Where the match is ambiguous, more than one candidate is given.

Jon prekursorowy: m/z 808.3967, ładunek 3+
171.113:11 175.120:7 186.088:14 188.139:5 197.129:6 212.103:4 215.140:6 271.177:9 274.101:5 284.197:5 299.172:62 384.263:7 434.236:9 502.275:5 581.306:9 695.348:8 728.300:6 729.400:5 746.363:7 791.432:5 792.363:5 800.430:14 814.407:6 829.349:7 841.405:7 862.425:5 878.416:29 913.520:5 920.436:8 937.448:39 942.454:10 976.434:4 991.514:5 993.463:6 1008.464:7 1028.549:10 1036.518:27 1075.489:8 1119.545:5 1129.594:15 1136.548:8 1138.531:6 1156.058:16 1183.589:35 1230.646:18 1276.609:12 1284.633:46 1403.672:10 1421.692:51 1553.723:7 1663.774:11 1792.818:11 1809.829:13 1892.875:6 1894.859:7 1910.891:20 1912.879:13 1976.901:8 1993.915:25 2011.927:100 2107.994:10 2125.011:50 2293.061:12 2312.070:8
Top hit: IGQITTEQMHTFVQNNFTSAR, probability 0.99
PTMs: none | Monoisotopic mass: 2422.1699 Da | Mass error: -0.7 ppm | Matched intensity: 67% | Backbone bonds with an ion: 14 of 20 | Source protein: Cytochrome b-c1 complex subunit 2, mitochondrial (uqcrc2b, Q6IQ59) | Protein positions: 198-218 | Organism: Danio rerio
Matched peaks: 171.11 = b2+; 175.12 = y1+; 186.09 = internal GQ; 197.13 = internal IT-H2O; 215.14 = internal IT; 271.18 = a3+; 299.17 = b3+; 434.24 = y4+; 581.31 = y5+; 695.35 = y6+; 792.36 = y7-NH3+; 937.45 = y8+; 1036.52 = y9+; 1183.59 = y10+; 1284.63 = y11+; 1403.67 = y12-H2O+; 1421.69 = y12+; 1663.77 = y14-NH3+; 1792.82 = y15-NH3+; 1809.83 = y15+; 1892.88 = y16-H2O+; 1910.89 = y16+; 1993.92 = y17-H2O+; 2011.93 = y17+; 2107.99 = y18-NH3+; 2125.01 = y18+; 2293.06 = y20-NH3+

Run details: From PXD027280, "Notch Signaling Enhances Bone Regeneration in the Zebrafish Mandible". The sample was sourced from Danio rerio. Proteins were cut into peptides with trypsin. The mass spectrometer was Q Exactive HF. Fragment peaks have been charge-reduced to 1+ wherever their charge could be determined.